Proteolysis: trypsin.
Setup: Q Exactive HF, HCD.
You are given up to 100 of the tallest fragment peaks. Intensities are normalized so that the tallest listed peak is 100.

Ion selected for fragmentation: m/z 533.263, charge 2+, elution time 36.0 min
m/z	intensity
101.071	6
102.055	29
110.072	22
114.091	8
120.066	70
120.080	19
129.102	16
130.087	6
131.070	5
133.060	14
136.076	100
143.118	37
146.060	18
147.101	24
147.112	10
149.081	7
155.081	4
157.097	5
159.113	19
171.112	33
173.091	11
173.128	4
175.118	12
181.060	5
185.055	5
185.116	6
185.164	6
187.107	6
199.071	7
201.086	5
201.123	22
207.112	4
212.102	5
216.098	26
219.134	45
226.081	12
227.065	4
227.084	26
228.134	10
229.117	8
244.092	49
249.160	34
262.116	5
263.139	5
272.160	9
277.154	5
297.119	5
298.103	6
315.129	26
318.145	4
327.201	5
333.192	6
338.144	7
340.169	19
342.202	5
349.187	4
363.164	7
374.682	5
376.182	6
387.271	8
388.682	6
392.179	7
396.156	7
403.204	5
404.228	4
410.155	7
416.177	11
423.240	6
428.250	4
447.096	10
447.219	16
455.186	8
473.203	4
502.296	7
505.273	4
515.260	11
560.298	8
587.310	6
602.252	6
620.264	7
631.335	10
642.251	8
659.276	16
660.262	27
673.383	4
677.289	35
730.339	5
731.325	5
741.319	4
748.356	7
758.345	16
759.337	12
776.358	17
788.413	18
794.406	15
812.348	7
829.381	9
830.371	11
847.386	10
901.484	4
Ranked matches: {"NEATGFGVAVT": "firm, 99%"}
Monoisotopic mass: 1064.5138 Da | Share of listed intensity explained: 51% | Bond coverage: 9 of 10 | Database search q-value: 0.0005 | Measured neutral mass: 1064.511 Da
Ions assigned:
* 102.055 = y(1)-H2O
* 120.066 = y(1)
* 120.080 = imm. F
* 129.102 = internal GV-CO
* 143.118 = internal VA-CO
* 155.081 = internal AT-H2O
* 157.097 = internal GV
* 171.112 = internal VA
* 173.091 = internal AT
* 201.086 = internal EA
* 201.123 = y(2)-H2O
* 216.098 = a(2)
* 219.134 = y(2)
* 226.081 = b(2)-H2O
* 227.065 = b(2)-NH3
* 228.134 = internal GVA
* 244.092 = b(2)
* 262.116 = internal GFG
* 272.160 = y(3)-H2O
* 297.119 = b(3)-H2O
* 298.103 = b(3)-NH3
* 315.129 = b(3)
* 327.201 = internal GVAV
* 363.164 = internal TGFG
* 416.177 = b(4)
* 428.250 = y(5)-H2O
* 455.186 = b(5)-H2O
* 473.203 = b(5)
* 602.252 = b(6)-H2O
* 620.264 = b(6)
* 659.276 = b(7)-H2O
* 660.262 = b(7)-NH3
* 677.289 = b(7)
* 748.356 = a(8)
* 758.345 = b(8)-H2O
* 759.337 = b(8)-NH3
* 776.358 = b(8)
* 829.381 = b(9)-H2O
* 830.371 = b(9)-NH3
* 847.386 = b(9)